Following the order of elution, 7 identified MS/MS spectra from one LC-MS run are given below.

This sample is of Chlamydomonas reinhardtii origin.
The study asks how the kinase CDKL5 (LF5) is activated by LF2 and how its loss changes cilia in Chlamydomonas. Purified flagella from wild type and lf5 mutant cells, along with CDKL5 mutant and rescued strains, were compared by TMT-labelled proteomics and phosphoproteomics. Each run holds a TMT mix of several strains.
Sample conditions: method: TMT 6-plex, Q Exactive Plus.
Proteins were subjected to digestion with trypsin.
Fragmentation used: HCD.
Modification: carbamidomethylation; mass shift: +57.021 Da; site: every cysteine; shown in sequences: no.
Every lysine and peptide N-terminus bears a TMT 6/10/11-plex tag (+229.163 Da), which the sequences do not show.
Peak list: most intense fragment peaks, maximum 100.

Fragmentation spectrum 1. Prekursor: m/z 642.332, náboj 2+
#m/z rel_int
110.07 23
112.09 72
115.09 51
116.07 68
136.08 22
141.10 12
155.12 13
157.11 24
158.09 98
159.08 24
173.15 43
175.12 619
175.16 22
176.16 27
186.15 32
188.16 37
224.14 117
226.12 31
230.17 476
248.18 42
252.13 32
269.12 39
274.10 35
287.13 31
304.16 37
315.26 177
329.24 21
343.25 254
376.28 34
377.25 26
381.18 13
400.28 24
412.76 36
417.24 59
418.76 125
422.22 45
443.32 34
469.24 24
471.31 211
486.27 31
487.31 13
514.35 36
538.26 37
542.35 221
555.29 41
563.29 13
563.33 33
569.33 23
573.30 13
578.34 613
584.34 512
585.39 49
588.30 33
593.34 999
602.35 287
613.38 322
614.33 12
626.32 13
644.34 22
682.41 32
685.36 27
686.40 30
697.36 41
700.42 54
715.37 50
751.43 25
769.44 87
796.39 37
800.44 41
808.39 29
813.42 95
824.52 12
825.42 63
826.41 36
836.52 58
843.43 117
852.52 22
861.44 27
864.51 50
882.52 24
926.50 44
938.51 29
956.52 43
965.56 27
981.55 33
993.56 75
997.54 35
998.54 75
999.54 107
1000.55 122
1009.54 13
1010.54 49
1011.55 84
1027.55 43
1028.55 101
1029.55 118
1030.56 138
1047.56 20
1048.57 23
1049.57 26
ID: LQAASS[Phospho]LER
Match confidence: almost certain, 98%
Matched intensity: 49%
Observed mass: 1282.649 Da
Ion assignments:
- R-NH3 immonium, 112.09
- y1-H2O, 157.11
- y1-NH3, 158.09
- internal AS, 159.08
- y1, 175.12
- intact tag, 230.17
- y2-NH3, 287.13
- y2, 304.16
- a1, 315.26
- b1, 343.25
- y3, 417.24
- y8-H3PO4 2+, 422.22
- a2, 443.32
- b2, 471.31
- y4-H3PO4, 486.27
- a3, 514.35
- b3, 542.35
- y5-H3PO4, 573.30
- a4, 585.39
- parent-H3PO4 2+, 593.34
- b4, 613.38
- y6-H3PO4, 644.34
- b5-H2O, 682.41
- b5, 700.42
- y7-H3PO4, 715.37
- b6-H3PO4, 769.44
- y8-H3PO4, 843.43
- b7-H3PO4, 882.52

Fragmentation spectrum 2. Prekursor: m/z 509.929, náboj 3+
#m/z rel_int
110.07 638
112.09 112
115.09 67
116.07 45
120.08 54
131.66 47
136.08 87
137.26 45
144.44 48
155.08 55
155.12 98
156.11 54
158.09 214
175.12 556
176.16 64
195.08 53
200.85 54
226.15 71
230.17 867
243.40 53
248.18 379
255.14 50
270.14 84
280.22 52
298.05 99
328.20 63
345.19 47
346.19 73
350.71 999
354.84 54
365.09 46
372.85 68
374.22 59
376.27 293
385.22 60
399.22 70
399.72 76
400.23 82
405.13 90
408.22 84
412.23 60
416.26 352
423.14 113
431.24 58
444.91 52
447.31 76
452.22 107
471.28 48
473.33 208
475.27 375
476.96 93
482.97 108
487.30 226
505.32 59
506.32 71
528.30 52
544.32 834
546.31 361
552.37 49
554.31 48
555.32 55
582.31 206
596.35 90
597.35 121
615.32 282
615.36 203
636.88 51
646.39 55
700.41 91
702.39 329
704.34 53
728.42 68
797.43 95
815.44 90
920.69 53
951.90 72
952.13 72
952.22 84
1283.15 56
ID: GSTAS[Phospho]LSAGAAGLR
Match confidence: almost certain, 98%
Matched intensity: 42%
Observed mass: 1526.765 Da
Ion assignments:
- R-NH3 immonium, 112.09
- y1-NH3, 158.09
- y1, 175.12
- intact tag, 230.17
- y3-NH3, 328.20
- b2, 374.22
- y9-NH3 2+, 399.72
- y4, 416.26
- b3, 475.27
- y5, 487.30
- b4-H2O, 528.30
- y6, 544.32
- b4, 546.31
- b5-H3PO4, 615.32
- y8, 702.39
- b6-H3PO4, 728.42
- b7-H3PO4, 815.44

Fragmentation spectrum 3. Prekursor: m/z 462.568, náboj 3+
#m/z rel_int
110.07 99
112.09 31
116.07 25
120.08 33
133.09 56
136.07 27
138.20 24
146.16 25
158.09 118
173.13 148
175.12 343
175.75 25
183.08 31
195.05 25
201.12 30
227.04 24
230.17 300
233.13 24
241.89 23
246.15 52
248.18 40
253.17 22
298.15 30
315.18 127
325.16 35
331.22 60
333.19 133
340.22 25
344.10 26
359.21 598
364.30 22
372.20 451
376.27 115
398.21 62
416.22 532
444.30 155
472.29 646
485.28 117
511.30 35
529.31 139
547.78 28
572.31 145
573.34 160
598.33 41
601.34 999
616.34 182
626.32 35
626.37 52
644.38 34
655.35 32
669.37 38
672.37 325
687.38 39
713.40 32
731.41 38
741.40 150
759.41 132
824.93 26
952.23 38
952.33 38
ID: ELEASLT[Phospho]SAR
Match confidence: highly likely, 90%
Other possibilities: ELEASLTS[Phospho]AR [less likely, 10%]
Matched intensity: 74%
Observed mass: 1384.682 Da
Ion assignments, taking the likeliest candidate:
- R-NH3 immonium, 112.09
- y1-NH3, 158.09
- internal SL-CO, 173.13
- y1, 175.12
- internal SL, 201.12
- intact tag, 230.17
- y2, 246.15
- y3-H2O, 315.18
- a1, 331.22
- y3, 333.19
- b1, 359.21
- y4-H3PO4, 416.22
- a2, 444.30
- b2, 472.29
- y5-H3PO4, 529.31
- a3, 573.34
- b3, 601.34
- y6-H3PO4, 616.34
- a4, 644.38
- b4, 672.37
- y7-H3PO4, 687.38
- a5, 731.41
- b5-H2O, 741.40
- b5, 759.41

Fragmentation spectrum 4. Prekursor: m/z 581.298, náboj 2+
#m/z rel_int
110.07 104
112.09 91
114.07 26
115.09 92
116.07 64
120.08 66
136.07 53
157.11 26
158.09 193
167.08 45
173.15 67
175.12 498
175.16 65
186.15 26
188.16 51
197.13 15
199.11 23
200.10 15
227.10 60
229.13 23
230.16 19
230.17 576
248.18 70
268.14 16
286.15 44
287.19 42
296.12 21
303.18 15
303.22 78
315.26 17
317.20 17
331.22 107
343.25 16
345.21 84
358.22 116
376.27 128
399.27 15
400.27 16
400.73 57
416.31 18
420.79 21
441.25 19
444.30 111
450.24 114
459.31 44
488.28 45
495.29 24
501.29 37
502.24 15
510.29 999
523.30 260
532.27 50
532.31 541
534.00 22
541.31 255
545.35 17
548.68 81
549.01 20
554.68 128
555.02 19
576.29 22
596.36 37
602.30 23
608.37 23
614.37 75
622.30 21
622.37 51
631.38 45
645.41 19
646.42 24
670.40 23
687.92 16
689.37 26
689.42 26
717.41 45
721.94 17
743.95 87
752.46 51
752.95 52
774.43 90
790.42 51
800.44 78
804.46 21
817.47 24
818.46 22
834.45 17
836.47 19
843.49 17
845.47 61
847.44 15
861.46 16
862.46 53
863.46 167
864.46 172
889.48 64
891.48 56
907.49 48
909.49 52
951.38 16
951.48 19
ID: TLTS[Phospho]FGAR
Match confidence: highly likely, 95%
Other possibilities: TLT[Phospho]SFGAR [less likely, 5%]
Matched intensity: 34%
Observed mass: 1160.581 Da
Ion assignments, taking the likeliest candidate:
- R-NH3 immonium, 112.09
- F immonium, 120.08
- y1-H2O, 157.11
- y1-NH3, 158.09
- y1, 175.12
- y2-NH3, 229.13
- intact tag, 230.17
- y3-NH3, 286.15
- y3, 303.18
- a1, 303.22
- b1, 331.22
- a2, 416.31
- b2, 444.30
- y4, 450.24
- parent-H3PO4 2+, 532.31
- b3, 545.35
- b4-H3PO4, 614.37
- b6-H3PO4, 818.46

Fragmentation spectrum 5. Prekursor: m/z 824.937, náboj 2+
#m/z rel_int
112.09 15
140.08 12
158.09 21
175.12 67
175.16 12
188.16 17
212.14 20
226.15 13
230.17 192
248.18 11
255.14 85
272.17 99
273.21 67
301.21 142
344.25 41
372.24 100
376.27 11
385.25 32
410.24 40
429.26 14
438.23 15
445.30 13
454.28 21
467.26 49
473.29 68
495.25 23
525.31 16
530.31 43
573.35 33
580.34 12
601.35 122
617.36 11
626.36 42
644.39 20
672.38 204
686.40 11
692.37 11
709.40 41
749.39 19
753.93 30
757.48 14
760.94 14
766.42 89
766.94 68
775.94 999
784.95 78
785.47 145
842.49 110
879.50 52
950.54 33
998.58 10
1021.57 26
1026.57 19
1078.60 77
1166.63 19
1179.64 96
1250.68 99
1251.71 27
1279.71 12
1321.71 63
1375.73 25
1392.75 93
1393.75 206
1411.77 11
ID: AATGAALGPSAS[Phospho]LPR
Match confidence: almost certain, 99%
Matched intensity: 77%
Observed mass: 1647.859 Da
Ion assignments:
- R-NH3 immonium, 112.09
- y1-NH3, 158.09
- y1, 175.12
- intact tag, 230.17
- y2-NH3, 255.14
- y2, 272.17
- a1, 273.21
- b1, 301.21
- a2, 344.25
- b2, 372.24
- y3, 385.25
- a3, 445.30
- y4-H3PO4, 454.28
- b3, 473.29
- y5-H3PO4, 525.31
- b4, 530.31
- a5, 573.35
- b5, 601.35
- a6, 644.39
- b6, 672.38
- y7-H3PO4, 709.40
- a7, 757.48
- y8-H3PO4, 766.42
- parent-H3PO4 2+, 775.94
- b7, 785.47
- b8, 842.49
- y9-H3PO4, 879.50
- y10-H3PO4, 950.54
- a10, 998.58
- y11-H3PO4, 1021.57
- b10, 1026.57
- y12-H3PO4, 1078.60
- b12-H3PO4, 1166.63
- y13-H3PO4, 1179.64
- y14-H3PO4, 1250.68
- b13-H3PO4, 1279.71

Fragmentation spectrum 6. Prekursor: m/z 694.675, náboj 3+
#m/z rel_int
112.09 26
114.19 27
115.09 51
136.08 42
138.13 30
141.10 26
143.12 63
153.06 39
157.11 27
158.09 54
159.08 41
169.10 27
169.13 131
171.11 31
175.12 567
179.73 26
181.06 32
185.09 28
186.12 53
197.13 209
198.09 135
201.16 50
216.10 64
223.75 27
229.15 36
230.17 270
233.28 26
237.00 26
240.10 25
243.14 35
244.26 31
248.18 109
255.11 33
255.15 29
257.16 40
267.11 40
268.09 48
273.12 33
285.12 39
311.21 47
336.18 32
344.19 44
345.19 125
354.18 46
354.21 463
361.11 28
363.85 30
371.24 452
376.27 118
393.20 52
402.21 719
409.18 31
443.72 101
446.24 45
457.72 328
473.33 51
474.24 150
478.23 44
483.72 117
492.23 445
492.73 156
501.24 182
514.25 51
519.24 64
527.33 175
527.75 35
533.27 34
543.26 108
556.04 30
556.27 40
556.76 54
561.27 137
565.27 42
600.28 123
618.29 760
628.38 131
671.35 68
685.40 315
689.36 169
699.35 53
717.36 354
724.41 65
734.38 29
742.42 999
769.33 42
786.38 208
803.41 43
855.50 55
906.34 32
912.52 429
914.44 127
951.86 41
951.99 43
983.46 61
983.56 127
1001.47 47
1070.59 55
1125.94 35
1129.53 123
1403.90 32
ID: DESGVS[Phospho]QSAGLGGTGVPVR
Match confidence: almost certain, 99%
Matched intensity: 64%
Observed mass: 2081.003 Da
Ion assignments:
- R-NH3 immonium, 112.09
- internal GL-CO, 143.12
- y1-H2O, 157.11
- y1-NH3, 158.09
- internal SA, 159.08
- internal VP-CO, 169.13
- internal GL, 171.11
- y1, 175.12
- y3 2+, 186.12
- internal VP, 197.13
- internal QS-H2O, 198.09
- internal QS, 216.10
- intact tag, 230.17
- y2-NH3, 257.16
- internal GGTG, 273.12
- b1, 345.19
- y3-NH3, 354.21
- y3, 371.24
- a2, 446.24
- b2, 474.24
- y5, 527.33
- a3, 533.27
- b3-H2O, 543.26
- b3, 561.27
- b4-H2O, 600.28
- b4, 618.29
- y6, 628.38
- y7, 685.40
- a5, 689.36
- b5-H2O, 699.35
- b5, 717.36
- y8-H2O, 724.41
- y8, 742.42
- b6-H3PO4, 786.38
- y9, 855.50
- y10, 912.52
- b7-H3PO4, 914.44
- y11, 983.56
- b8-H3PO4, 1001.47
- y12, 1070.59
- b10-H3PO4, 1129.53

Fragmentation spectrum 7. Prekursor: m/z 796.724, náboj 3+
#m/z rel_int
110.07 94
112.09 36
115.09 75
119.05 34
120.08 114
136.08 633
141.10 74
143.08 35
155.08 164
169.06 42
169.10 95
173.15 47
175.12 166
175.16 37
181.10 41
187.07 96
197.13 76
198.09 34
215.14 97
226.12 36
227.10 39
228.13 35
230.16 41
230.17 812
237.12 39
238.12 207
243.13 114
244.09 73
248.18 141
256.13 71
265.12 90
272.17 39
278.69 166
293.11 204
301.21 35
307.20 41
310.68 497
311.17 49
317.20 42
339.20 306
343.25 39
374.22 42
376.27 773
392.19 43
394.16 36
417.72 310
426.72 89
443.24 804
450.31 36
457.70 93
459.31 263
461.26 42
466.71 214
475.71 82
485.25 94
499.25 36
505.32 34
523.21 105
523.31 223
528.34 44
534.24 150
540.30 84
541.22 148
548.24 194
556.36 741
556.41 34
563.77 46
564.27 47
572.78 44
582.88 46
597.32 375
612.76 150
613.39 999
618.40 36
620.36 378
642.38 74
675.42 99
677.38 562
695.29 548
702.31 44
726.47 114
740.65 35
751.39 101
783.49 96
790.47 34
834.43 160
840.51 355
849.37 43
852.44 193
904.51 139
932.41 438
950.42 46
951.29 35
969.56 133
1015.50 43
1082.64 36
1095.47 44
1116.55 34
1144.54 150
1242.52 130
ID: SGS[Phospho]PGPGTYELEGGLGPM[Oxidation]K
Match confidence: almost certain, 99%
Matched intensity: 77%
Observed mass: 2387.150 Da
Ion assignments:
- Y immonium, 136.08
- internal PG, 155.08
- internal EG-H2O, 169.06
- internal EG, 187.07
- internal EL-CO, 215.14
- internal GGL, 228.13
- intact tag, 230.17
- internal TY-CO, 237.12
- internal PGT-H2O, 238.12
- internal EL, 243.13
- internal EGG, 244.09
- internal PGT, 256.13
- internal TY, 265.12
- y3-CH4SO 2+, 278.69
- internal YE, 293.11
- y4-CH4SO 2+, 307.20
- y3 2+, 310.68
- b1, 317.20
- y4 2+, 339.20
- b2, 374.22
- y1, 376.27
- internal TYE, 394.16
- b3-H3PO4, 443.24
- y2-CH4SO, 459.31
- b3-H2O, 523.21
- y2, 523.31
- b4-H3PO4, 540.30
- b3, 541.22
- internal PGTYE, 548.24
- y3-CH4SO, 556.36
- b5-H3PO4, 597.32
- y4-CH4SO, 613.39
- y3, 620.36
- y4, 677.38
- b5, 695.29
- y5-CH4SO, 726.47
- b7-H3PO4, 751.39
- y6-CH4SO, 783.49
- y5, 790.47
- y7-CH4SO, 840.51
- b7, 849.37
- b8-H3PO4, 852.44
- y7, 904.51
- b8-H2O, 932.41
- b8, 950.42
- y8-CH4SO, 969.56
- b9-H3PO4, 1015.50
- y9-CH4SO, 1082.64
- b9-H2O, 1095.47
- b10-H3PO4, 1144.54
- b10, 1242.52